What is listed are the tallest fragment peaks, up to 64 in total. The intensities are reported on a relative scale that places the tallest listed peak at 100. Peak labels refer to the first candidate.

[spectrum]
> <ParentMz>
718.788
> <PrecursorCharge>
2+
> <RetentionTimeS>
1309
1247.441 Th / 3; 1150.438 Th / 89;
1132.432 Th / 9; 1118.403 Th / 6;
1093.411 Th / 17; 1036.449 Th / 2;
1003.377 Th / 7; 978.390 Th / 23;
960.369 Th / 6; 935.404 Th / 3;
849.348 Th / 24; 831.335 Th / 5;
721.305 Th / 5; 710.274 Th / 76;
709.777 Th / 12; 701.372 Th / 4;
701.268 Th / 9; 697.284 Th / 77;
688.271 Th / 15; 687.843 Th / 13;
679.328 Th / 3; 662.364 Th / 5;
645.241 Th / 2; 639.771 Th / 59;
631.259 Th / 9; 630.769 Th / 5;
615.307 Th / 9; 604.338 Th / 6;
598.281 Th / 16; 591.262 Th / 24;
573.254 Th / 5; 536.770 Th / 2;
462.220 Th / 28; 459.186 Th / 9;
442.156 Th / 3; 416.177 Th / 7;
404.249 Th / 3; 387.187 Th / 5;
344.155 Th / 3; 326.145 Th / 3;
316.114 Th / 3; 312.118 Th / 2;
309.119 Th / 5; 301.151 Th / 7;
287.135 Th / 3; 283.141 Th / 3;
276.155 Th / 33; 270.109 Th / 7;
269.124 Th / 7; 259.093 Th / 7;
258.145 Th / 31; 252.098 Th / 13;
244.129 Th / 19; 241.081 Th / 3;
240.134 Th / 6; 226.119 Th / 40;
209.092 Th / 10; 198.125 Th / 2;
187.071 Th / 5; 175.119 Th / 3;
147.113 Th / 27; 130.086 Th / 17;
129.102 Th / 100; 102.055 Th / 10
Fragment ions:
  147.113 y1+ +K
  276.155 y2+ +E
  462.220 y4+ +GE
  591.262 y5+ +E
  849.348 y7+ +EE
  978.390 y8+ +E
  1093.411 y9+ +D
  1150.438 y10+ +G
  639.771 y11++ +K
  287.135 b2+ +(+43.01)-DK
  344.155 b3+ +G
  459.186 b4+ +D
  129.102 y1-H2O+
  130.086 y1-NH3+
  258.145 y2-H2O+
  387.187 y3-H2O+
  573.254 y5-H2O+
  831.335 y7-H2O+
  1132.432 y10-H2O+
  630.769 y11-H2O++
  631.259 y11-NH3++
  269.124 b2-H2O+
  270.109 b2-NH3+
  326.145 b3-H2O+
  442.156 b4-NH3+
  709.777 precursor-H2O++
  710.274 precursor-NH3++
  187.071 int. EG
  241.081 int. EE-H2O
  259.093 int. EE
  301.151 int. KGD
  316.114 int. EEG
  102.055 Imm-E
Rank 1: (+43.01)-DKGDEEEEGEEK (99%)
Monoisotopic mass: 1435.5587 Da | Bond coverage: 9 of 11 | Source protein: Calnexin (CANX, P27824) | Species: Homo sapiens | Order not fixed by the main ion series: G9-E10

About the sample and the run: Sample organism: Homo sapiens. Digestion enzyme: trypsin. Fragmentation type: HCD.